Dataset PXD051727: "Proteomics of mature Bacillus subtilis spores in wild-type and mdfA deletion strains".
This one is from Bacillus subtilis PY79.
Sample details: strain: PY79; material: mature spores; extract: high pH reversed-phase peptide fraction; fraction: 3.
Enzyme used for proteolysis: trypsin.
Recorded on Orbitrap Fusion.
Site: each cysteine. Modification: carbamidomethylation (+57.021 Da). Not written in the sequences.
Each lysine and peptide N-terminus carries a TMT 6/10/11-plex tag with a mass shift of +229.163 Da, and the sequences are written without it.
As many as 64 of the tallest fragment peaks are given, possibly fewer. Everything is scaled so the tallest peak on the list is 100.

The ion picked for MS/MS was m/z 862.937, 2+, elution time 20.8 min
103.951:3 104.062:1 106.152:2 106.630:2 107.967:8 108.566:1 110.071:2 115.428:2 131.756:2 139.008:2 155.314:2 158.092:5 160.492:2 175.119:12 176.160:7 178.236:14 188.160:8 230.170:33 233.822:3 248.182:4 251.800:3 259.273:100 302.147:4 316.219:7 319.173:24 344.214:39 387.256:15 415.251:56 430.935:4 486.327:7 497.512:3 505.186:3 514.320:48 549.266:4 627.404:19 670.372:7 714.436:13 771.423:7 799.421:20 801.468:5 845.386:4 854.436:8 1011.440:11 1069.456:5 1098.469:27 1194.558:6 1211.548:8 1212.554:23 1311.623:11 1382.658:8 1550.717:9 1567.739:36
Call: NAVISSSGGSSTEGSR
ID confidence: 99%
Chemical formula: C65[13C]4H118N21[15N]O29 | Intensity explained: 51% | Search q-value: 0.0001 | Protein match: Putative phage-related protein YobO (yobO, O34433) | Organism: Bacillus subtilis | Precursor neutral mass: 1723.859 Da | Residues whose order the peaks leave open: S7-S11, T12-E13, G14-S15
Assignments: 158.092 is y1-NH3; 175.119 is y1; 230.170 is intact tag; 302.147 is y3-NH3; 316.219 is a1; 319.173 is y3; 344.214 is b1; 387.256 is a2; 415.251 is b2; 486.327 is a3; 514.320 is b3; 549.266 is y5; 627.404 is b4; 714.436 is b5; 801.468 is b6; 1011.440 is y11; 1098.469 is y12; 1211.548 is y13